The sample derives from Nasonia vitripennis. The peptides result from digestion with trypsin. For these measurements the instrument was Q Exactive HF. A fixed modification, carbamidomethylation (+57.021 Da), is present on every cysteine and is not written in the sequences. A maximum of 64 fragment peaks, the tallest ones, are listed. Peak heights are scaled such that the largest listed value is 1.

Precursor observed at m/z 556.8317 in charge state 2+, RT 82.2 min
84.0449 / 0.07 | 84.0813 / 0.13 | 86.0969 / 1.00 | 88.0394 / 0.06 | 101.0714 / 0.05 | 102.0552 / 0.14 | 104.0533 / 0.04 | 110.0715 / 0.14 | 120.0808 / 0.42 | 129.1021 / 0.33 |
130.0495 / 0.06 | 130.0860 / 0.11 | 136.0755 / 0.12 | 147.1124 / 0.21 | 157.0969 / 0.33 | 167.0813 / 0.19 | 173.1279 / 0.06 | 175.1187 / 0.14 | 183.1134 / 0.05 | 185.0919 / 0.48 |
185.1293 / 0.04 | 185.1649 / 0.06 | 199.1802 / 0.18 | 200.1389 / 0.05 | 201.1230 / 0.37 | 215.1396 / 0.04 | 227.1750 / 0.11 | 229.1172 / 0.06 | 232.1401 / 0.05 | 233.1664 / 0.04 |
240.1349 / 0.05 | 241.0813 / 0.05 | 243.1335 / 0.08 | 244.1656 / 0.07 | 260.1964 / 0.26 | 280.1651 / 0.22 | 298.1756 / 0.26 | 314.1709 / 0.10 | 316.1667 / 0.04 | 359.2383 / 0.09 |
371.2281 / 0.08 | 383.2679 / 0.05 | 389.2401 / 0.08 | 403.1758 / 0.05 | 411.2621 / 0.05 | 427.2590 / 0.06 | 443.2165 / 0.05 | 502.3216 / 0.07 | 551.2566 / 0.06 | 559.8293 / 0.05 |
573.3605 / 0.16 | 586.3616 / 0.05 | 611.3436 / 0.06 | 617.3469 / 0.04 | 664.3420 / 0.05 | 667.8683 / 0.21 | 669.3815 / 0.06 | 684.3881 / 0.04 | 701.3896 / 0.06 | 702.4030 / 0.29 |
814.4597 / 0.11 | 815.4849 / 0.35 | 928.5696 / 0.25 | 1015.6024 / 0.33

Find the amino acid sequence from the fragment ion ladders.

For the precursor at m/z 556.8317 in charge state 2+, the neutral mass is 1111.649 Da.

The y ladder begins at 19.018 (water plus a proton) and is read from the C-terminus:
y1 147.1124: +128.0946 = K
y2 260.1964: +113.0840 = L/I
y3 389.2401: +129.0437 = E
y4 502.3216: +113.0815 = L/I
y5 573.3605: +71.0389 = A
y6 702.4030: +129.0425 = E
y7 815.4849: +113.0819 = L/I
y8 928.5696: +113.0847 = L/I
y9 1015.6024: +87.0328 = S
Subtracting the last y ion from MH+: 97.05 = P

Reading from the N-terminal end, the b series starts at a proton (1.007):
b2 185.0919: +184.0846 = a gap that fits P + S (order open)
b3 298.1756: +113.0837 = L/I
b4 411.2621: +113.0865 = L/I
b6 611.3436: +200.0815 = a gap that fits A + E (order open)

Result: PSLLEALELK, 1111.649 Da (calculated). The steps do not tell L from I, so the letters chosen there are not shown by the ladders.

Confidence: 0.99
Peak labels: 147.11 is y1 | 260.20 is y2 | 389.24 is y3 | 502.32 is y4 | 573.36 is y5 | 702.40 is y6 | 815.48 is y7 | 928.57 is y8 | 1015.60 is y9 | 185.09 is b2 | 298.18 is b3 | 411.26 is b4 | 611.34 is b6 | 129.10 is y1-H2O | 130.09 is y1-NH3 | 371.23 is y3-H2O | 684.39 is y6-H2O | 167.08 is b2-H2O | 280.17 is b3-H2O | 157.10 is a2 | 383.27 is a4 | 173.13 is int. SL-CO | 183.11 is int. SL-H2O | 185.13 is int. AL | 199.18 is int. LL-CO | 201.12 is int. SL | 215.14 is int. LE-CO | 227.18 is int. LL | 243.13 is int. LE | 314.17 is int. LEA | 443.22 is int. EALE | 84.04 is immonium E-H2O | 84.08 is immonium K-NH3 | 86.10 is immonium L/I | 102.06 is immonium E